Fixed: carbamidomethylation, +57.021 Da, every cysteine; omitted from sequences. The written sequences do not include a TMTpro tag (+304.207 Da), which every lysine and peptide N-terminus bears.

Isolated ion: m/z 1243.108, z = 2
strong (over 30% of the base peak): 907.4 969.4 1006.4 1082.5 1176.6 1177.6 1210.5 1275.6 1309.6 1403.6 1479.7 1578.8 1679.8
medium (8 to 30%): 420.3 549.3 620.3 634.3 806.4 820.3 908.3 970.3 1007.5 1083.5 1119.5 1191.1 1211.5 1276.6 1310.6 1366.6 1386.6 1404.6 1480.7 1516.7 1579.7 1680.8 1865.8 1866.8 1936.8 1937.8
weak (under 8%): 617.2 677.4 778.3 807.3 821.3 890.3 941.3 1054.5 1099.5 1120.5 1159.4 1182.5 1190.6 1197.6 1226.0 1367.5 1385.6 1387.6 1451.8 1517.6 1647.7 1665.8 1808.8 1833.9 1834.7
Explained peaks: 634.3 y6; 820.3 y7 +W; 907.4 y8 +S; 1006.4 y9 +V; 1119.5 y10 +I; 1176.6 y11 +G; 1275.6 y12 +V; 1403.6 y13 +Q; 1516.7 y14 +I; 1679.8 y15 +Y; 1808.8 y16 +E; 1865.8 y17 +G; 1936.8 y18 +A; 420.3 b1 +D; 549.3 b2 +E; 620.3 b3 +A; 677.4 b4 +G; 806.4 b5 +E; 969.4 b6 +Y; 1082.5 b7 +I; 1210.5 b8 +Q; 1309.6 b9 +V; 1366.6 b10 +G; 1479.7 b11 +I; 1578.8 b12 +V; 1665.8 b13 +S; 617.2 y6-NH3; 890.3 y8-NH3; 1159.4 y11-NH3; 1385.6 y13-H2O; 1386.6 y13-NH3; 1647.7 b13-H2O; 1833.9 b14-H2O; 778.3 a5; 941.3 a6; 1054.5 a7; 1182.5 a8; 1451.8 a11; 807.3 b5 isotope; 821.3 y7 isotope; 908.3 y8 isotope; 970.3 b6 isotope; 1007.5 y9 isotope; 1083.5 b7 isotope; 1120.5 y10 isotope; 1177.6 y11 isotope; 1211.5 b8 isotope; 1276.6 y12 isotope; 1310.6 b9 isotope; 1367.5 b10 isotope; 1387.6 y13-NH3 isotope; 1404.6 y13 isotope; 1480.7 b11 isotope; 1517.6 y14 isotope; 1579.7 b12 isotope; 1680.8 y15 isotope; 1834.7 b14-H2O isotope; 1866.8 y17 isotope; 1937.8 y18 isotope
Peptide: DEAGEYIQVGIVSWGNGCAR (prob. 99%)
Modifications: only the fixed ones; Formula: C101[13C]7H166N28[15N]2O35S; Calculated monoisotopic mass: 2484.2028 Da; Intensity explained: 97%; Bond coverage: 14 of 19; Source protein: Trypsin-like protease (KY5_1984c, A0A291Q5W9); Residues: 234-253; Observed mass: 2484.201 Da; Order not shown by the fragments: G15-R20

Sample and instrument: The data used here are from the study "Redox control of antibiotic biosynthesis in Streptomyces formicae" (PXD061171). Sample source (organism): Streptomyces formicae. Proteins were subjected to digestion with trypsin. Instrument: Orbitrap Eclipse, CID. Fragment m/z values are accurate only to about 0.5.